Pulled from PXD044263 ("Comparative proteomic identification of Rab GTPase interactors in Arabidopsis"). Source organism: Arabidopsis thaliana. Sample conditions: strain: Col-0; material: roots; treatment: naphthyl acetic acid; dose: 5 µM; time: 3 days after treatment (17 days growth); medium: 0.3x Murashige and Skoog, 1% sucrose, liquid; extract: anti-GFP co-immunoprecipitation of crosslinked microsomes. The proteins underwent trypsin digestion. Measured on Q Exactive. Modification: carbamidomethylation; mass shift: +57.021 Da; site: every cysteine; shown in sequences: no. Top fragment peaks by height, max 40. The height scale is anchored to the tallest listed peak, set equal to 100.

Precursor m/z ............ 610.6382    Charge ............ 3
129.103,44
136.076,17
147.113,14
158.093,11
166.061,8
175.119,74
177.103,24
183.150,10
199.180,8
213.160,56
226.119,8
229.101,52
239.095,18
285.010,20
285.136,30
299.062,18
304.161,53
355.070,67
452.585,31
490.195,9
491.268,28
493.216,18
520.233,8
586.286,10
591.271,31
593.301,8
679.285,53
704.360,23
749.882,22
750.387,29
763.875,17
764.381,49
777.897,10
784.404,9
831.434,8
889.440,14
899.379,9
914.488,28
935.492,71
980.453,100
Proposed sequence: (+42.01)-SETDRERPLLASEER (probable)
PTMs: acetylation on the N-terminus; Precursor mass error: +0.7 ppm; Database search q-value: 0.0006; Measured neutral mass: 1828.893 Da
Interpreted peaks:
158.093,y1-NH3
175.119,y1
304.161,y2
520.233,y4
591.271,y5
704.360,y6
763.875,b13^2+
777.897,y13-NH3^2+
899.379,b7-NH3
914.488,y8